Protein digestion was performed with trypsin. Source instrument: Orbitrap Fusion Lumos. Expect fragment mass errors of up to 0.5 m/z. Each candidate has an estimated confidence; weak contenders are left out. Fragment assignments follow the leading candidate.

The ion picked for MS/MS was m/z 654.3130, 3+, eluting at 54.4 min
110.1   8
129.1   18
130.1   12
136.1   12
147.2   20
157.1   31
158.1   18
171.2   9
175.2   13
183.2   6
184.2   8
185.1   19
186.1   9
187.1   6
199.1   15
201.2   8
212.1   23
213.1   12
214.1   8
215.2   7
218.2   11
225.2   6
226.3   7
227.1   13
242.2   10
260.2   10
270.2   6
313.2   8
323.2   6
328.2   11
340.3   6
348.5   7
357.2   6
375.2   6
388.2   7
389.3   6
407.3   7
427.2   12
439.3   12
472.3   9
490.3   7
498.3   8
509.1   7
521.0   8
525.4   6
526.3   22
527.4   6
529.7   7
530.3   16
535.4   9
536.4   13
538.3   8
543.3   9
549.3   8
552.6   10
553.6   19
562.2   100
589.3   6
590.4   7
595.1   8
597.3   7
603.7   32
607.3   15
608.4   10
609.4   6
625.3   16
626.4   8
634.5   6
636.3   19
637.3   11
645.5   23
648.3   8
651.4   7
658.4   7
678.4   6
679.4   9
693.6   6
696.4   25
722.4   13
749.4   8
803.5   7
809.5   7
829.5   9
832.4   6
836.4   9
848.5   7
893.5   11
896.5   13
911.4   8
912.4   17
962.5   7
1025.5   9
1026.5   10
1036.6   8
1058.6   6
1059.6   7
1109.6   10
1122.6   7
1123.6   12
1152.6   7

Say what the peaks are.
  147.2 y1 +K
  260.2 y2 +L
  407.3 y3 +M[Oxidation]
  536.4 y4 +E
  607.3 y5 +A
  722.4 y6 +D
  836.4 y7 +N
  893.5 y8 +G
  1152.6 y11 +GDS
  185.1 b2 +SP
  313.2 b3 +Q
  427.2 b4 +N
  526.3 b5 +V
  625.3 b6 +V
  696.4 b7 +A
  809.5 b8 +I
  129.1 y1-H2O
  242.2 y2-H2O
  589.3 y5-H2O
  590.4 y5-NH3
  962.5 y9-H2O
  679.4 b7-NH3
  848.5 b9-H2O
  157.1 a2
  498.3 a5
  597.3 a6
  527.4 b5 13C
  626.4 b6 13C

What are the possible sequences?
  SPQNVVAIGDSGNDAEM[Oxidation]LK	0.99